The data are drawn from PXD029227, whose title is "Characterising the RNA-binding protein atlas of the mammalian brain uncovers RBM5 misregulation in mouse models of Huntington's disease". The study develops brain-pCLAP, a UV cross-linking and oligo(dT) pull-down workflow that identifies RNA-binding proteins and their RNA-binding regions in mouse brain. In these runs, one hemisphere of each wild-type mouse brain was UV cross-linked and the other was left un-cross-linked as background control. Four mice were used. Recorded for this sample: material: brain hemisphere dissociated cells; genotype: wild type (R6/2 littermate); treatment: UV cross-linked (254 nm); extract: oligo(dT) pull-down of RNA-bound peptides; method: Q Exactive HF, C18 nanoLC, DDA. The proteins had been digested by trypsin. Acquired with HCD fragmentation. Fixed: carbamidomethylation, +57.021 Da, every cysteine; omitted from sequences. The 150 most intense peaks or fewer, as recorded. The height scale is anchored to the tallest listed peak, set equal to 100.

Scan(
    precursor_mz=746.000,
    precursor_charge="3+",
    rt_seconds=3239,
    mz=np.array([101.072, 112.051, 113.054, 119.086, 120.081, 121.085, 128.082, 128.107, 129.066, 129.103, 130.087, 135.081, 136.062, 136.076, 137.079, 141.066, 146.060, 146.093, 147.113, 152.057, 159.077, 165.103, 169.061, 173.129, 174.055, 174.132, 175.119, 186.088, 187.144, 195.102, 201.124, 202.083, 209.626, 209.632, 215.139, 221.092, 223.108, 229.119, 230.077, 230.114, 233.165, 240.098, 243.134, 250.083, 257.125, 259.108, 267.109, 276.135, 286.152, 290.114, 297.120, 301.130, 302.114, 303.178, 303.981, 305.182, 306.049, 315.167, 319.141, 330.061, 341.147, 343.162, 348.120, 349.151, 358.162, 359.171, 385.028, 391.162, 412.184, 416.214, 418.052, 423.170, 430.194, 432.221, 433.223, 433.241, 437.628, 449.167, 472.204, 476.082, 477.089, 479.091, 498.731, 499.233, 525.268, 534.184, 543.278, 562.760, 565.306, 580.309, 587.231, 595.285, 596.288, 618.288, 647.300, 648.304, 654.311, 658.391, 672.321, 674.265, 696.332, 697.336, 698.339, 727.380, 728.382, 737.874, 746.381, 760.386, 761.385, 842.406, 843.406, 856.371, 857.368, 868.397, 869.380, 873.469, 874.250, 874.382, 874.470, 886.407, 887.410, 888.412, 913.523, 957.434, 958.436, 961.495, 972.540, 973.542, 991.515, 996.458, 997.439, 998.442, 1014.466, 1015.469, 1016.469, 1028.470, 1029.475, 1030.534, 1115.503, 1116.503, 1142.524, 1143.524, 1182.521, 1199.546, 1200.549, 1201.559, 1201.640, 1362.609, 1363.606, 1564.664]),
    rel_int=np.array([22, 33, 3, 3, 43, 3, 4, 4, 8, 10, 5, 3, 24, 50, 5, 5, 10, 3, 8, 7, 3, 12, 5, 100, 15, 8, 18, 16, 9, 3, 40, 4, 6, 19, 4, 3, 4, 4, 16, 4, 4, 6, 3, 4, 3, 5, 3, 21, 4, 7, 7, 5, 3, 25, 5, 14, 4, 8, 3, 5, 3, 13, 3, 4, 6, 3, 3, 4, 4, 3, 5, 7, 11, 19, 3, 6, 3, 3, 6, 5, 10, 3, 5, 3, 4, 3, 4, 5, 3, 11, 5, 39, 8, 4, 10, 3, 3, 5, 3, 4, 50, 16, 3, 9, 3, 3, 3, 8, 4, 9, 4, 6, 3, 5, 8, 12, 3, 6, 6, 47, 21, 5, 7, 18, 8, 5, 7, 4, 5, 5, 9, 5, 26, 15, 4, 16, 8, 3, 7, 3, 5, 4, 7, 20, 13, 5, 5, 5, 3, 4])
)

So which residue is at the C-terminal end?
That is arginine (R).

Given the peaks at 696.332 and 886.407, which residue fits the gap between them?
gap=190.075; residue=tryptophan (W) with oxidation to kynurenine; residue mass=190.074

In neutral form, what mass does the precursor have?
The calculation (m/z − 1.00728) × 3 returns 2234.978 Da.

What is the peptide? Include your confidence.
- TVNDLEDSYGQQW[+3.9949]TYEQR, probability 90%

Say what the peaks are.
immonium Q	101.072
immonium Y	136.076
immonium Y M+1	137.079
a2	173.129
a2 M+1	174.132
y1	175.119
internal GQ	186.088
b2	201.124
internal ND-CO	202.083
internal LE-CO	215.139
internal YG	221.092
internal DL	229.119
internal ND	230.077
internal LE	243.134
internal QQ	257.125
y2-NH3	286.152
y2	303.178
b3	315.167
internal QW[+3.9949]	319.141
internal NDL	343.162
internal YGQ	349.151
internal DLE	358.162
b4-H2O	412.184
b4	430.194
y3	432.221
y3 M+1	433.223
internal NDLE	472.204
y7-H2O²⁺	498.731
y7-H2O²⁺ M+1	499.233
b5-H2O	525.268
b5	543.278
y8-H2O²⁺	562.760
y4	595.285
y4 M+1	596.288
b6-H2O	654.311
b6	672.321
y5	696.332
y5 M+1	697.336
y5 M+2	698.339
b8-H2O	856.371
b8-H2O M+1	857.368
y6-H2O	868.397
y6-NH3	869.380
b8	874.382
y6	886.407
y6 M+1	887.410
y6 M+2	888.412
y7-H2O	996.458
y7-NH3	997.439
y7-NH3 M+1	998.442
y7	1014.466
y7 M+1	1015.469
y7 M+2	1016.469
y8	1142.524
y8 M+1	1143.524
y9-NH3	1182.521
y9	1199.546
y9 M+1	1200.549
y9 M+2	1201.559
y10	1362.609
y10 M+1	1363.606
y12	1564.664

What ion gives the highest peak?
The peak at m/z 173.129 is a2: the first 2 residues (TV), charge 1+, minus CO.